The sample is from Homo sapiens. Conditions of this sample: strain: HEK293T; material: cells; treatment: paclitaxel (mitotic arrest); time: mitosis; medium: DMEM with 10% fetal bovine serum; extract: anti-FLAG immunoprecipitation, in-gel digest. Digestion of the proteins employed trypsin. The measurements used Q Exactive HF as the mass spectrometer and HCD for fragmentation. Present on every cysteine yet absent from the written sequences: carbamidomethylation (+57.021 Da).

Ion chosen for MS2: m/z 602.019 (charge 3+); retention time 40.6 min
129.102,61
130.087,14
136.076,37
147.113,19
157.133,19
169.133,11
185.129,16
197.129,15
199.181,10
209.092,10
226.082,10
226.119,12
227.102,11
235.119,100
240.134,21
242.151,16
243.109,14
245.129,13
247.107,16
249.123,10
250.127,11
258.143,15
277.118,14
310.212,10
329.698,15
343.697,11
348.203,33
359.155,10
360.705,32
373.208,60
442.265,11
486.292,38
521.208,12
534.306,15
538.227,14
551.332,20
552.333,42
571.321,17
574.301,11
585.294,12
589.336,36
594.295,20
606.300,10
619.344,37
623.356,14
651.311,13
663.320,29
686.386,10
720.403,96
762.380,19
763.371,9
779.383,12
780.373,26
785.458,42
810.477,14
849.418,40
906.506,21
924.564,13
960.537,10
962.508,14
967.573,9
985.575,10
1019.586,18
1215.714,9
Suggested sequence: LAEKFPVISVPHLPEK
Estimated confidence: confident
PTMs: none; Molecular formula: C86H138N20O22; Intensity explained: 47%; From protein: Sorting nexin-18 (SNX18, Q96RF0); Position in protein: 323-338; Protein's organism: Homo sapiens; Neutral mass: 1803.035 Da; Residues whose order the peaks leave open: L1-A2, E3-K4, P14-E15
Matched peaks: 147.113 y_1, 373.208 y_3, 486.292 y_4, 623.356 y_5, 720.403 y_6, 360.705 y_6 2+, 906.506 y_8, 1019.586 y_9, 1215.714 y_11, 185.129 b_2, 442.265 b_4, 589.336 b_5, 686.386 b_6, 343.697 b_6 2+, 785.458 b_7, 985.575 b_9, 129.102 y_1-H2O, 130.087 y_1-NH3, 258.143 y_2-H2O, 571.321 b_5-H2O, 967.573 b_9-H2O, 534.306 b_10-NH3 2+, 157.133 a_2, 310.212 internal-PVI, 348.203 internal-PHL, 574.301 internal-PHLPE